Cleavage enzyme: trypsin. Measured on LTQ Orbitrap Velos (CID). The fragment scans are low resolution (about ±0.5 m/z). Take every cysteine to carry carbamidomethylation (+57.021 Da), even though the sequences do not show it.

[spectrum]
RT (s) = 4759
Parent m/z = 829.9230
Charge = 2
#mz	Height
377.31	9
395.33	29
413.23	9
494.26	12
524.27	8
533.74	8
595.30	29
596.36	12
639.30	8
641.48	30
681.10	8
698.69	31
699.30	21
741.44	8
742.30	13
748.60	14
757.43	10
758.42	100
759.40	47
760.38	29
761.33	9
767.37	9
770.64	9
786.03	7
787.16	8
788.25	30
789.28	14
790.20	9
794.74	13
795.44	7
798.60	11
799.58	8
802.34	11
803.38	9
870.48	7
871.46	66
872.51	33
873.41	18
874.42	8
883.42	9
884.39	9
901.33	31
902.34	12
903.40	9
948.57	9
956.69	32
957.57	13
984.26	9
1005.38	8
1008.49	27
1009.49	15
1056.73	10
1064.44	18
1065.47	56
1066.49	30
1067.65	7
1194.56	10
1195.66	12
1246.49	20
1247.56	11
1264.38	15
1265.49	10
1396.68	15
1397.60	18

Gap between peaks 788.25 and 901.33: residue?
Peak-to-peak difference 113.08; matches leucine or isoleucine (L/I), residue mass 113.08.

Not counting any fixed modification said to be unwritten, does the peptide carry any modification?
Yes, as follows: a heavy SILAC label on R14.

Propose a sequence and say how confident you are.
- YVDSEGHLYTVPIR(+10.01) (99%)

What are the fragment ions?
y3: 395.33
y4: 494.26
y9++: 533.74
y5: 595.30
y5 iso1: 596.36
y11++: 641.48
y12++: 698.69
y6-NH3: 741.44
y13++: 748.60
y6: 758.42
y6 iso1: 759.40
b7: 788.25
b7 iso1: 789.28
y7: 871.46
y7 iso1: 872.51
b8-H2O: 883.42
b8: 901.33
b8 iso1: 902.34
y8: 1008.49
y8 iso1: 1009.49
b9: 1064.44
y9: 1065.47
y9 iso1: 1066.49
y10: 1194.56
b11-H2O: 1246.49
b11-H2O iso1: 1247.56
b11: 1264.38
b11 iso1: 1265.49
y12: 1396.68

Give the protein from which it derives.
Caveolin-1 (CAV1, Q03135), residues 6 to 19.